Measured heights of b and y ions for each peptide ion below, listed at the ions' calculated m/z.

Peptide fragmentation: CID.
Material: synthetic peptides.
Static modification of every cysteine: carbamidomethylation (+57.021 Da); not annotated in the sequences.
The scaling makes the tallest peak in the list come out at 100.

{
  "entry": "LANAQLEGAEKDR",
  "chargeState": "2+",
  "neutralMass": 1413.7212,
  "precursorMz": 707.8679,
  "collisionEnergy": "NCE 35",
  "MZ": [290.146,299.171,338.175,370.208,418.241,459.238,498.267,523.267,547.283,558.786,563.299,611.351,615.807,618.321,620.812,651.326,675.342,740.394,797.415,804.385,868.452,917.469,997.495,1045.527,1116.564,1125.590,1230.607,1240.617,1301.644],
  "intensity": [5.9,8.5,1.2,10.9,17.2,1.4,10.5,6.3,17.2,20.9,1.3,7.9,87.5,11.2,1.8,24.6,100.0,6.2,1.3,78.6,3.1,87.3,6.0,38.8,16.5,1.5,7.2,24.5,0.7],
  "ion": ["y(2)","b(3)","y(6)^2+","b(4)","y(3)","y(8)^2+","b(5)","y(9)^2+","y(4)","y(10)^2+","b(11)^2+","b(6)","y(11)^2+","y(5)","b(12)^2+","y(12)^2+","y(6)","b(7)","b(8)","y(7)","b(9)","y(8)","b(10)","y(9)","y(10)","b(11)","y(11)","b(12)","y(12)"]
}

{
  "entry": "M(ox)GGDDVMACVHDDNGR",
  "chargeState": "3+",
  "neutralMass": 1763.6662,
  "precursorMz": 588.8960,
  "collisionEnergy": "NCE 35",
  "MZ": [175.119,205.064,231.109,232.140,262.086,346.183,357.152,377.113,406.686,461.210,486.701,492.139,522.220,576.237,587.740,591.208,595.225,637.274,652.739,694.788,713.296,722.248,752.301,767.274,780.812,793.286,809.323,812.365,953.316,972.395,1043.432,1052.385,1174.473,1273.541,1304.470],
  "intensity": [2.1,9.4,5.8,5.2,18.5,25.5,42.9,15.0,14.7,24.5,42.2,20.8,52.9,23.1,0.6,0.6,0.5,67.6,8.9,75.5,49.7,10.0,62.6,5.2,80.3,5.3,100.0,13.0,2.5,6.7,4.4,1.3,0.6,0.6,0.5],
  "ion": ["y(1)","b(2)","y(4)^2+","y(2)","b(3)","y(3)","y(6)^2+","b(4)","y(7)^2+","y(4)","y(8)^2+","b(5)","y(9)^2+","y(5)","y(10)^2+","b(6)","b(11)^2+","y(11)^2+","b(12)^2+","y(12)^2+","y(6)","b(7)","y(13)^2+","b(14)^2+","y(14)^2+","b(8)","y(15)^2+","y(7)","b(9)","y(8)","y(9)","b(10)","y(10)","y(11)","b(12)"]
}

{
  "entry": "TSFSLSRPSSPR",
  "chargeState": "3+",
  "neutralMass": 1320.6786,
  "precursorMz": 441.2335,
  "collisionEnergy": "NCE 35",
  "MZ": [175.119,180.106,189.087,223.622,272.148,272.172,336.155,350.198,359.204,393.714,423.187,446.236,450.257,482.248,493.773,525.764,536.271,543.289,567.307,574.291,610.823,623.304,699.390,779.405,786.422,963.489],
  "intensity": [0.2,0.1,8.6,0.1,0.9,0.9,1.1,1.8,0.3,11.1,2.6,0.2,8.3,0.2,33.3,0.1,1.0,4.9,100.0,0.2,7.3,0.4,0.1,0.3,0.1,0.1],
  "ion": ["y(1)","y(3)^2+","b(2)","y(4)^2+","y(5)^2+","y(2)","b(3)","y(6)^2+","y(3)","y(7)^2+","b(4)","y(4)","y(8)^2+","b(9)^2+","y(9)^2+","b(10)^2+","b(5)","y(5)","y(10)^2+","b(11)^2+","y(11)^2+","b(6)","y(6)","b(7)","y(7)","b(9)"]
}

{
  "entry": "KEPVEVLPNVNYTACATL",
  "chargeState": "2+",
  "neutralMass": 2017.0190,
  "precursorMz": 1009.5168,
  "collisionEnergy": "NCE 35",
  "MZ": [304.187,355.198,454.266,464.217,535.254,553.316,583.309,610.338,636.302,682.377,742.393,795.461,799.365,857.927,892.514,893.446,913.408,943.969,1105.625,1126.520,1219.668,1223.573,1336.657,1382.731,1435.725,1483.779,1554.816,1564.768,1714.847,1760.889,1785.884,1889.931],
  "intensity": [0.2,0.1,3.2,3.8,1.4,0.4,5.0,0.5,4.2,26.0,2.0,100.0,4.6,8.9,2.8,26.8,13.4,43.5,19.2,1.3,6.5,98.0,23.6,12.7,2.6,7.2,9.2,2.3,1.1,3.7,0.6,0.1],
  "ion": ["y(3)","b(3)","b(4)","y(4)","y(5)","b(10)^2+","b(5)","b(11)^2+","y(6)","b(6)","b(13)^2+","b(7)","y(7)","b(15)^2+","b(8)","b(16)^2+","y(8)","b(17)^2+","b(10)","y(10)","b(11)","y(11)","y(12)","b(12)","y(13)","b(13)","b(14)","y(14)","b(15)","y(16)","b(16)","y(17)"]
}

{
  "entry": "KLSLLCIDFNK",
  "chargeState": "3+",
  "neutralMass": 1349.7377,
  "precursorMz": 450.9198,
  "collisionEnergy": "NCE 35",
  "MZ": [131.081,147.113,165.113,204.616,242.186,261.156,262.129,278.197,318.671,329.218,358.212,398.687,408.224,414.754,442.302,472.268,511.771,523.251,545.802,555.287,555.386,602.823,611.829,636.335,715.417,796.366,828.501,909.450,943.528,1090.597],
  "intensity": [0.1,1.4,0.2,0.4,2.3,3.0,6.3,18.5,30.1,1.9,85.4,56.7,19.1,45.4,36.0,22.1,1.5,91.1,1.4,65.0,65.0,7.6,2.8,100.0,45.2,24.4,3.5,0.2,0.3,0.1],
  "ion": ["y(2)^2+","y(1)","b(3)^2+","y(3)^2+","b(2)","y(2)","y(4)^2+","b(5)^2+","y(5)^2+","b(3)","b(6)^2+","y(6)^2+","y(3)","b(7)^2+","b(4)","b(8)^2+","y(8)^2+","y(4)","b(9)^2+","y(9)^2+","b(5)","b(10)^2+","y(10)^2+","y(5)","b(6)","y(6)","b(7)","y(7)","b(8)","b(9)"]
}

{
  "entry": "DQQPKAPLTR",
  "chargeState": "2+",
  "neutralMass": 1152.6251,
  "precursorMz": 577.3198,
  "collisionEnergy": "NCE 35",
  "MZ": [175.119,244.093,276.167,279.174,299.153,334.672,343.221,372.151,383.198,389.251,391.748,455.777,469.204,486.303,490.264,519.806,557.341,597.299,668.336,685.436,765.389,782.488,878.473,910.547,979.521,1038.605],
  "intensity": [1.1,11.7,0.8,0.4,0.1,0.3,0.5,7.4,0.3,0.4,7.9,2.6,1.0,19.3,0.3,64.6,15.7,0.6,4.4,5.0,2.0,100.0,0.7,4.7,1.2,0.1],
  "ion": ["y(1)","b(2)","y(2)","y(5)^2+","b(5)^2+","b(6)^2+","y(6)^2+","b(3)","b(7)^2+","y(3)","y(7)^2+","y(8)^2+","b(4)","y(4)","b(9)^2+","y(9)^2+","y(5)","b(5)","b(6)","y(6)","b(7)","y(7)","b(8)","y(8)","b(9)","y(9)"]
}

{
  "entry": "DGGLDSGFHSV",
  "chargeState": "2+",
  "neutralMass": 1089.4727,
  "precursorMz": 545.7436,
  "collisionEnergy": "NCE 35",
  "MZ": [173.056,205.118,230.077,317.153,342.177,343.161,374.667,431.209,443.688,458.188,459.719,487.204,488.230,489.246,546.267,602.242,633.299,748.326,749.310,861.410,886.369,918.432,973.401,975.453],
  "intensity": [4.5,2.0,27.7,0.4,17.9,26.5,0.6,4.3,0.8,20.5,9.1,9.3,8.8,10.9,0.1,4.0,40.8,100.0,41.1,8.8,4.5,4.3,2.7,0.2],
  "ion": ["b(2)","y(2)","b(3)","y(6)^2+","y(3)","b(4)","y(7)^2+","y(8)^2+","b(9)^2+","b(5)","y(9)^2+","b(10)^2+","y(10)^2+","y(4)","y(5)","b(7)","y(6)","y(7)","b(8)","y(8)","b(9)","y(9)","b(10)","y(10)"]
}

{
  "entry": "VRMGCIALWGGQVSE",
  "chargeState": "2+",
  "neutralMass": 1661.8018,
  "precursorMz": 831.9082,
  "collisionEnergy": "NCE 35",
  "MZ": [235.092,256.177,334.161,387.217,444.239,451.241,462.219,519.241,544.281,572.791,576.262,601.302,604.269,665.331,714.866,717.353,758.382,762.342,782.374,788.391,875.426,901.475,946.463,1059.547,1087.554,1144.575,1201.597,1219.578,1276.599,1329.656,1407.640,1428.724,1515.756],
  "intensity": [0.9,1.7,3.8,1.3,1.6,0.2,2.5,3.5,1.6,3.2,22.9,1.5,5.5,28.0,67.0,20.1,37.9,57.4,3.1,30.2,18.5,73.0,13.2,5.2,100.0,13.7,5.9,1.1,1.2,15.6,6.6,6.9,0.3],
  "ion": ["y(2)","b(2)","y(3)","b(3)","b(4)","b(8)^2+","y(4)","y(5)","b(9)^2+","b(10)^2+","y(6)","b(11)^2+","b(5)","b(12)^2+","b(13)^2+","b(6)","b(14)^2+","y(7)","y(14)^2+","b(7)","y(8)","b(8)","y(9)","y(10)","b(9)","b(10)","b(11)","y(11)","y(12)","b(12)","y(13)","b(13)","b(14)"]
}

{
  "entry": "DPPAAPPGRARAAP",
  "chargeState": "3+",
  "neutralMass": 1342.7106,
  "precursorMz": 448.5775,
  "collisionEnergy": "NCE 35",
  "MZ": [187.108,213.087,243.145,258.145,310.140,321.196,349.706,381.177,398.233,414.246,430.225,452.214,482.278,485.283,517.796,543.794,549.267,566.323,579.312,614.831,614.849,641.384,646.320,698.406,795.458,1131.638],
  "intensity": [0.1,6.8,0.1,0.1,1.7,0.1,0.2,1.8,1.1,0.1,1.0,0.1,4.7,0.2,5.1,0.1,0.2,100.0,0.2,0.4,0.4,0.1,0.1,0.1,0.1,0.1],
  "ion": ["y(2)","b(2)","y(5)^2+","y(3)","b(3)","y(6)^2+","y(7)^2+","b(4)","y(8)^2+","y(4)","b(9)^2+","b(5)","y(10)^2+","y(5)","y(11)^2+","b(11)^2+","b(6)","y(12)^2+","b(12)^2+","b(13)^2+","y(13)^2+","y(6)","b(7)","y(7)","y(8)","y(12)"]
}

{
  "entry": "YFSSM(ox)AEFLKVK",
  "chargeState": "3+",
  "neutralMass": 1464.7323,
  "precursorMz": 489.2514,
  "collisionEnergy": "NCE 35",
  "MZ": [147.113,244.184,246.181,311.139,317.718,374.276,382.239,398.171,417.758,487.360,491.276,534.792,578.308,634.429,651.842,660.321,703.276,763.471,832.318,834.508,979.387,981.544,1092.471,1220.566],
  "intensity": [0.4,0.3,0.4,8.9,1.3,1.6,0.4,0.9,0.7,0.1,0.1,3.5,100.0,2.2,19.2,0.8,0.6,0.4,0.6,0.4,0.1,0.1,0.1,0.1],
  "ion": ["y(1)","y(4)^2+","y(2)","b(2)","y(5)^2+","y(3)","y(6)^2+","b(3)","y(7)^2+","y(4)","y(8)^2+","y(9)^2+","y(10)^2+","y(5)","y(11)^2+","b(11)^2+","b(6)","y(6)","b(7)","y(7)","b(8)","y(8)","b(9)","b(10)"]
}

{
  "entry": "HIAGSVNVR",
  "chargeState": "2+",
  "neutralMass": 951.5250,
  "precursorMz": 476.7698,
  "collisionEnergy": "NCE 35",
  "MZ": [175.119,190.108,244.153,251.150,274.187,283.158,316.180,322.187,340.180,379.209,388.230,408.240,466.241,487.299,565.309,574.331,631.352,679.352,702.389,778.421,815.473],
  "intensity": [0.9,0.1,0.1,39.7,0.3,0.1,0.2,2.7,0.2,0.9,0.8,0.9,0.6,1.2,0.5,1.5,14.4,0.6,100.0,0.7,11.3],
  "ion": ["y(1)","b(4)^2+","y(4)^2+","b(2)","y(2)","b(6)^2+","y(6)^2+","b(3)","b(7)^2+","b(4)","y(3)","y(8)^2+","b(5)","y(4)","b(6)","y(5)","y(6)","b(7)","y(7)","b(8)","y(8)"]
}

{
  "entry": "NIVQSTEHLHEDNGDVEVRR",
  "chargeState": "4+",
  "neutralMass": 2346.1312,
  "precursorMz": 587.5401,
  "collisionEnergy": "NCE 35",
  "MZ": [166.114,175.119,187.115,215.648,220.138,228.134,258.480,277.487,280.169,315.502,327.203,329.703,331.220,387.200,387.217,430.214,430.288,442.545,455.225,455.261,468.557,472.749,480.239,506.571,511.767,525.578,525.926,530.263,542.293,559.331,563.920,568.940,594.784,596.943,602.622,631.633,643.341,644.818,658.399,663.313,707.342,719.855,725.014,772.384,773.426,788.385,830.448,845.377,852.906,894.911,903.430,909.442,944.491,946.946,959.432,1010.975,1022.527,1059.518,1060.509,1087.017,1159.585,1575.762],
  "intensity": [0.4,1.9,0.5,8.5,0.5,49.6,0.9,1.0,3.2,1.3,27.6,51.0,6.7,1.0,1.0,2.1,2.1,4.8,5.8,5.8,2.8,30.1,2.1,4.5,2.1,2.5,14.6,43.3,7.3,29.2,3.8,18.8,4.6,1.0,21.1,100.0,1.1,2.3,1.8,17.2,6.3,3.9,6.7,3.0,1.0,10.5,1.9,41.0,3.5,1.2,4.6,1.6,0.9,33.3,5.9,1.7,0.9,0.9,0.5,0.4,0.3,0.1],
  "ion": ["y(2)^2+","y(1)","y(4)^3+","y(3)^2+","y(5)^3+","b(2)","y(6)^3+","y(7)^3+","y(4)^2+","y(8)^3+","b(3)","y(5)^2+","y(2)","b(10)^3+","y(6)^2+","b(11)^3+","y(3)","y(11)^3+","b(8)^2+","b(4)","b(12)^3+","y(8)^2+","y(12)^3+","b(13)^3+","b(9)^2+","b(14)^3+","y(13)^3+","y(9)^2+","b(5)","y(4)","b(15)^3+","y(14)^3+","y(10)^2+","b(16)^3+","y(15)^3+","y(16)^3+","b(6)","b(11)^2+","y(5)","y(11)^2+","y(18)^3+","y(12)^2+","b(19)^3+","b(7)","y(6)","y(13)^2+","y(7)","b(15)^2+","y(14)^2+","b(16)^2+","y(15)^2+","b(8)","y(8)","y(16)^2+","b(17)^2+","y(17)^2+","b(9)","y(9)","y(18)^2+","b(19)^2+","b(10)","y(13)"]
}

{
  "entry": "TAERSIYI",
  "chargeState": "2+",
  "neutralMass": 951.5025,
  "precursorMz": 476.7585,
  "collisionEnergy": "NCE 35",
  "MZ": [173.092,273.138,295.165,302.135,326.195,329.680,390.716,408.249,411.211,426.235,458.236,495.281,545.268,651.382,658.352,780.425,821.415,851.462],
  "intensity": [9.1,0.2,66.9,2.5,0.1,2.6,0.8,0.9,33.6,1.6,11.5,1.2,2.5,4.5,100.0,26.9,71.5,1.0],
  "ion": ["b(2)","b(5)^2+","y(2)","b(3)","y(5)^2+","b(6)^2+","y(6)^2+","y(3)","b(7)^2+","y(7)^2+","b(4)","y(4)","b(5)","y(5)","b(6)","y(6)","b(7)","y(7)"]
}

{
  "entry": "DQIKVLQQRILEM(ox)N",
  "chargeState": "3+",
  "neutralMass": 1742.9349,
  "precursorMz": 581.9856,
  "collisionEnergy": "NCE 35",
  "MZ": [243.140,244.093,280.096,357.177,396.208,409.139,413.245,460.237,477.274,485.272,522.223,524.266,555.325,584.340,611.867,630.342,635.307,668.409,694.390,697.424,732.930,750.932,791.408,806.448,814.961,825.483,919.467,953.541,1047.525,1109.643,1222.727,1259.678],
  "intensity": [1.2,4.5,10.0,2.1,0.4,14.7,2.7,1.2,1.5,1.0,5.7,7.0,21.1,0.2,18.6,0.9,3.5,69.7,6.1,2.3,67.0,18.6,1.3,100.0,0.8,0.8,1.6,0.2,0.1,0.1,0.1,0.1],
  "ion": ["b(4)^2+","b(2)","y(2)","b(3)","y(6)^2+","y(3)","b(7)^2+","y(7)^2+","b(8)^2+","b(4)","y(4)","y(8)^2+","b(9)^2+","b(5)","b(10)^2+","y(10)^2+","y(5)","b(11)^2+","y(11)^2+","b(6)","b(12)^2+","y(12)^2+","y(6)","b(13)^2+","y(13)^2+","b(7)","y(7)","b(8)","y(8)","b(9)","b(10)","y(10)"]
}